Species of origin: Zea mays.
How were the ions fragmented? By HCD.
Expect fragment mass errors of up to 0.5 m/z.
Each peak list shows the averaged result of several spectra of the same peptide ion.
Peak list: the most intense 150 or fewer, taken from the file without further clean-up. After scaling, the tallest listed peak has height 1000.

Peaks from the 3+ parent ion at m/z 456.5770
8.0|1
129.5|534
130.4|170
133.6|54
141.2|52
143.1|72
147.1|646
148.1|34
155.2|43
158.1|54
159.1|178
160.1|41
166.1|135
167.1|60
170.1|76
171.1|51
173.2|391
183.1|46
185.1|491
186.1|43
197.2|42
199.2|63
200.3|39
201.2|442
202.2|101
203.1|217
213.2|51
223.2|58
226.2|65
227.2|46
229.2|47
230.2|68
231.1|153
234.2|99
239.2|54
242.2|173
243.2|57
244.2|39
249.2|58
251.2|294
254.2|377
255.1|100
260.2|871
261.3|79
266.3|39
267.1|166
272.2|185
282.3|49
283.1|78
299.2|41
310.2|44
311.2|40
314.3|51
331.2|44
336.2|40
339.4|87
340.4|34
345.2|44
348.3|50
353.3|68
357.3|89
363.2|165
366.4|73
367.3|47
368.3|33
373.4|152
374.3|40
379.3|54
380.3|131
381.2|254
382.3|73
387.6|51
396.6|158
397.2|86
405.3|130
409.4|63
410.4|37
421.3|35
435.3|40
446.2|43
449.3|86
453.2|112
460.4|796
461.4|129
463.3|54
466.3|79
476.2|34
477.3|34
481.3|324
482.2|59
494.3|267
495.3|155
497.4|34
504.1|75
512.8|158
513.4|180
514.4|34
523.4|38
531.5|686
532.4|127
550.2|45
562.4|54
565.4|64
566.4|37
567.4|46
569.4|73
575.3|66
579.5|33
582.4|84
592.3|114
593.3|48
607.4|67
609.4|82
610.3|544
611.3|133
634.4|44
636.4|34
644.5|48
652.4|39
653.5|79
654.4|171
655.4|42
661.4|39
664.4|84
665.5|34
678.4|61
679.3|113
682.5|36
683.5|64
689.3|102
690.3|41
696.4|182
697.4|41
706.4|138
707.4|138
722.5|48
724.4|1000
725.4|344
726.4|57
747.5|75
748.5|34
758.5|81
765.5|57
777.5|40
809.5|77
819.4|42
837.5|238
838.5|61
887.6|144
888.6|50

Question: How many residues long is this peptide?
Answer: A total of 12 residues.

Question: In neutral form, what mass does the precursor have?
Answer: Subtract 1.00728 from the m/z and multiply the result by 3: 1366.709 Da.

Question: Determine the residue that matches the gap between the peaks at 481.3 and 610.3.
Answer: The difference is 129.0, which corresponds to glutamate (E), residue mass 129.0.

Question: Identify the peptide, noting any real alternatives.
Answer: DDIHENIASILK 99%

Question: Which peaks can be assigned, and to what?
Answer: 147.1 y1 +K; 260.2 y2 +L; 373.4 y3 +I; 460.4 y4 +S; 531.5 y5 +A; 644.5 y6 +I; 758.5 y7 +N; 887.6 y8 +E; 512.8 y9(2+) +H; 231.1 b2 +DD; 481.3 b4 +IH; 610.3 b5 +E; 724.4 b6 +N; 837.5 b7 +I; 242.2 y2-H2O; 463.3 b4-H2O; 592.3 b5-H2O; 706.4 b6-H2O; 203.1 a2; 453.2 a4; 582.4 a5; 374.3 y3+i; 461.4 y4+i; 482.2 b4+i; 532.4 y5+i; 593.3 b5-H2O+i; 725.4 b6+i; 838.5 b7+i; 888.6 y8+i

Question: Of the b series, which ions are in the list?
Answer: b2, b4, b5, b6 and b7.

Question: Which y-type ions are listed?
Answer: y1, y2, y3, y4, y5, y6, y7, y8 and y9.